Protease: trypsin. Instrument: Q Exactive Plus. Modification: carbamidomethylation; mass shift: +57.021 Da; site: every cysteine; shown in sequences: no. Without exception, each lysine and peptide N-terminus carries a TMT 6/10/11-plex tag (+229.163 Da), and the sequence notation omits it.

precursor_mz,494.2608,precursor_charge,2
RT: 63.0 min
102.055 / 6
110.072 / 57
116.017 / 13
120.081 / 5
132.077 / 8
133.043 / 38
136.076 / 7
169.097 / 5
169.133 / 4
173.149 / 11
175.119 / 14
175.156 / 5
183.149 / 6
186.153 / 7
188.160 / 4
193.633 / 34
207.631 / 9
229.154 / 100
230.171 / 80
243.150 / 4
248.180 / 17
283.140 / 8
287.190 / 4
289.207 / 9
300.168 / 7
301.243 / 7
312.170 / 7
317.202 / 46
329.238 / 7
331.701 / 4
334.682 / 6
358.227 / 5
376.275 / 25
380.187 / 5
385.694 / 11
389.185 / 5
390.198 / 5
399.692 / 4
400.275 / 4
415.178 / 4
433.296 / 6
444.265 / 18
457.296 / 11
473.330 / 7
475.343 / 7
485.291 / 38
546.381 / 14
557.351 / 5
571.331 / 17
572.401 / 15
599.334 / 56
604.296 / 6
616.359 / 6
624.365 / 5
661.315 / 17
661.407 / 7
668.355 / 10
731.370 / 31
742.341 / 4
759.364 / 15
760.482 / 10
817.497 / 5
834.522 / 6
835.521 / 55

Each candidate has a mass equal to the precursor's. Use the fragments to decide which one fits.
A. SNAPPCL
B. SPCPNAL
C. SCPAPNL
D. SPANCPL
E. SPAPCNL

D fits best. Compare the matched b and y ions: 3 for A, 1 for B, 1 for C, 6 for D and 2 for E.

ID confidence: 85%
Annotation: 229.15 -> y2; 389.19 -> y3; 317.20 -> b1; 485.29 -> b3; 599.33 -> b4; 759.36 -> b5; 742.34 -> b5-NH3; 289.21 -> a1; 457.30 -> a3; 731.37 -> a5; 283.14 -> int. PAN; 133.04 -> immonium C(cam); 230.17 -> whole tag